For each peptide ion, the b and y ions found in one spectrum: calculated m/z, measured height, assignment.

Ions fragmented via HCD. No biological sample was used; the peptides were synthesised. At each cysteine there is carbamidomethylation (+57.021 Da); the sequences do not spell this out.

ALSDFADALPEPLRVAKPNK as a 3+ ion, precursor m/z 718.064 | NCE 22
131.081 = 102 "y2++"
147.113 = 35 "y1"
185.128 = 25 "b2"
272.160 = 223 "b3"
358.208 = 37 "y3"
387.187 = 304 "b4"
511.827 = 50 "y9++"
534.256 = 213 "b5"
605.293 = 191 "b6"
624.875 = 840 "y11++"
681.417 = 376 "y12++"
716.935 = 401 "y13++"
720.320 = 94 "b7"
774.449 = 795 "y14++"
791.357 = 121 "b8"
809.967 = 999 "y15++"
883.502 = 520 "y16++"
904.441 = 146 "b9"
941.015 = 628 "y17++"

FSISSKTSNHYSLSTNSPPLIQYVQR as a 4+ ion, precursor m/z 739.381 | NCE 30
175.119 = 115 "y1"
235.108 = 42 "b2"
303.178 = 67 "y2"
402.246 = 110 "y3"
403.730 = 19 "y6++"
435.224 = 30 "b4"
508.798 = 88 "y8++"
545.270 = 42 "b10++"
557.324 = 999 "y9++"
565.309 = 263 "y4"
600.840 = 27 "y10++"
614.627 = 62 "b17+++"
626.801 = 31 "b11++"
646.978 = 34 "b18+++"
670.318 = 50 "b12++"
679.329 = 63 "b19+++"
693.368 = 426 "y5"
726.859 = 71 "b13++"
770.376 = 82 "b14++"
797.404 = 32 "b22+++"
806.452 = 273 "y6"
808.444 = 53 "y14++"
820.899 = 41 "b15++"
877.921 = 178 "b16++"
919.536 = 126 "y7"
921.437 = 364 "b17++"
952.473 = 40 "b9"
1016.589 = 467 "y8"
1075.032 = 56 "b20++"
1113.641 = 75 "y9"

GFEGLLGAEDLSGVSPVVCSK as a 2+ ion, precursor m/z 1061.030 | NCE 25
147.113 = 48 "y1"
234.145 = 226 "y2"
334.140 = 83 "b3"
391.161 = 76 "b4"
394.175 = 690 "y3"
493.244 = 391 "y4"
504.245 = 286 "b5"
617.329 = 365 "b6"
674.351 = 126 "b7"
689.365 = 750 "y6"
745.388 = 186 "b8"
776.397 = 999 "y7"
874.430 = 182 "b9"
875.466 = 190 "y8"
894.464 = 87 "y18++"
932.487 = 496 "y9"
989.457 = 177 "b10"
1019.519 = 599 "y10"
1102.542 = 91 "b11"
1132.603 = 237 "y11"
1189.573 = 69 "b12"
1247.630 = 347 "y12"
1345.663 = 287 "b14"
1376.673 = 379 "y13"
1432.695 = 104 "b15"
1504.731 = 800 "y15"
1617.815 = 260 "y16"

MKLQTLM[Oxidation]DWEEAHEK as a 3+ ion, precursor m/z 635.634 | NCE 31
147.113 = 270 "y1"
207.111 = 29 "y3++"
260.143 = 232 "b2"
276.155 = 127 "y2"
358.212 = 32 "b6++"
373.227 = 153 "b3"
413.214 = 390 "y3"
431.730 = 39 "b7++"
464.712 = 125 "y7++"
484.251 = 410 "y4"
489.243 = 64 "b8++"
501.285 = 38 "b4"
522.225 = 135 "y8++"
582.283 = 33 "b9++"
595.743 = 129 "y9++"
602.333 = 116 "b5"
613.294 = 726 "y5"
646.804 = 45 "b10++"
652.285 = 78 "y10++"
702.809 = 104 "y11++"
715.417 = 119 "b6"
742.337 = 999 "y6"
766.838 = 37 "y12++"
815.374 = 37 "b13++"
823.380 = 165 "y13++"
862.453 = 81 "b7"
887.427 = 105 "y14++"
928.416 = 461 "y7"
977.479 = 316 "b8"
1043.443 = 666 "y8"
1163.559 = 65 "b9"
1190.478 = 101 "y9"
1303.562 = 37 "y10"
1404.610 = 55 "y11"

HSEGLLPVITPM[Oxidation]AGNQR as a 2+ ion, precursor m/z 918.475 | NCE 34
175.119 = 146 "y1"
225.098 = 933 "b2"
303.178 = 48 "y2"
354.141 = 166 "b3"
411.162 = 278 "b4"
474.242 = 57 "y4"
524.246 = 999 "b5"
545.279 = 76 "y5"
637.330 = 921 "b6"
734.383 = 25 "b7"
767.390 = 24 "b15++"
789.367 = 156 "y7"
833.452 = 95 "b8"
890.415 = 159 "y8"
946.536 = 53 "b9"
1003.499 = 108 "y9"
1047.583 = 27 "b10"
1102.567 = 46 "y10"
1199.620 = 933 "y11"
1312.704 = 136 "y12"
1482.810 = 42 "y14"
1611.852 = 58 "y15"
1698.884 = 32 "y16"

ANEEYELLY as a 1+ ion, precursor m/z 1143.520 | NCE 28
182.081 = 36 "y1"
186.087 = 293 "b2"
295.165 = 156 "y2"
315.130 = 526 "b3"
408.249 = 45 "y3"
444.173 = 942 "b4"
537.292 = 42 "y4"
607.236 = 572 "b5"
736.278 = 999 "b6"
849.362 = 894 "b7"
962.447 = 242 "b8"

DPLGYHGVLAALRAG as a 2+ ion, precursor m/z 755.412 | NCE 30
213.087 = 77 "b2"
303.178 = 55 "y3"
326.171 = 74 "b3"
383.193 = 174 "b4"
482.788 = 216 "y10++"
487.299 = 45 "y5"
546.256 = 89 "b5"
558.336 = 81 "y6"
564.320 = 36 "y11++"
592.830 = 211 "y12++"
649.372 = 141 "y13++"
671.420 = 165 "y7"
682.378 = 41 "b13++"
683.315 = 108 "b6"
697.899 = 999 "y14++"
740.336 = 37 "b7"
770.488 = 109 "y8"
827.510 = 463 "y9"
964.569 = 399 "y10"
1023.526 = 47 "b10"
1127.632 = 82 "y11"
1184.653 = 196 "y12"